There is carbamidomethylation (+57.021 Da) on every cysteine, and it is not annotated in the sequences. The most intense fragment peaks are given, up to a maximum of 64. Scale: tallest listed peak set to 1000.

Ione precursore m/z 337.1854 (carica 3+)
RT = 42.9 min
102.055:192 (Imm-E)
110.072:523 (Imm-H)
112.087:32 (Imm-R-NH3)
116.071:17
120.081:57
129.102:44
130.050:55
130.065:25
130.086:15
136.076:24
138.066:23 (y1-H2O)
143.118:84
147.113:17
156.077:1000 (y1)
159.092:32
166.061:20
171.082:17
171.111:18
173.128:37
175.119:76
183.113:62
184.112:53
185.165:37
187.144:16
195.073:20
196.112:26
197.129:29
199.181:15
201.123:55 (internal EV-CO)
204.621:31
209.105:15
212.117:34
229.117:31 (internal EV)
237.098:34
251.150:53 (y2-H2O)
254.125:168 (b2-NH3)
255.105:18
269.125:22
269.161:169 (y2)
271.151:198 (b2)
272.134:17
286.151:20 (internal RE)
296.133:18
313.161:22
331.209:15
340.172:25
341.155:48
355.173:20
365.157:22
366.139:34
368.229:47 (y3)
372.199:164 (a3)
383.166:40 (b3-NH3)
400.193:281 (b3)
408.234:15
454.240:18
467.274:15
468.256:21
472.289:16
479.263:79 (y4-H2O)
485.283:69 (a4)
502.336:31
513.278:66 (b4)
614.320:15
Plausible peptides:
- NRELEVIH	99%
Explained intensity: 71%; Precursor neutral mass: 1008.534 Da

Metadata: Biological source: Arabidopsis thaliana. Sample conditions: genotype: FER-GFP transgenic; treatment: FER-GFP pull-down. The sample was digested using trypsin. MS2 spectra: HCD, acquired on Q Exactive Plus.